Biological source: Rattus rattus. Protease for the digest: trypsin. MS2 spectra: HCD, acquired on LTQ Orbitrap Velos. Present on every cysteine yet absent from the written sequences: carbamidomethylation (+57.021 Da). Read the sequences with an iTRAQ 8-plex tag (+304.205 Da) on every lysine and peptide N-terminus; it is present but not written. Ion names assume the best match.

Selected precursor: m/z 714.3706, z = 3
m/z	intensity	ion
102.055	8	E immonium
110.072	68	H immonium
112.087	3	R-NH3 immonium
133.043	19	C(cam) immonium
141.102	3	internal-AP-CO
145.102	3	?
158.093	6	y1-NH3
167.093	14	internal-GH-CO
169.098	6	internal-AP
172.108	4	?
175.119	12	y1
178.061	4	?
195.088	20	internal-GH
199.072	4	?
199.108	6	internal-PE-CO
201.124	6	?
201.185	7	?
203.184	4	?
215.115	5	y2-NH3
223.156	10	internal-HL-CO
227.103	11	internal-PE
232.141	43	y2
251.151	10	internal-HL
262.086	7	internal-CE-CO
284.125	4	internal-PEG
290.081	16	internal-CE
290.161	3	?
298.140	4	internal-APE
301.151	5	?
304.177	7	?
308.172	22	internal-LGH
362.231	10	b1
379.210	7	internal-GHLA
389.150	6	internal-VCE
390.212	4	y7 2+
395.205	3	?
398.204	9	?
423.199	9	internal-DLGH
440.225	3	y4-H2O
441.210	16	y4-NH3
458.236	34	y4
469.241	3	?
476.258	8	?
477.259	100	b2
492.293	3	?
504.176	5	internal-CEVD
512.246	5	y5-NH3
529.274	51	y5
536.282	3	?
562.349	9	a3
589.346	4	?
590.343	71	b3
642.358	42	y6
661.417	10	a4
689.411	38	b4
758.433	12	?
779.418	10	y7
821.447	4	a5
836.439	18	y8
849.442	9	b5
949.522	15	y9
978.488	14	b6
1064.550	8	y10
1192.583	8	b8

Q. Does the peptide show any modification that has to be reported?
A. No, none.

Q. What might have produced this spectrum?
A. GDLVCEVDLGHLAPEGR [0.99]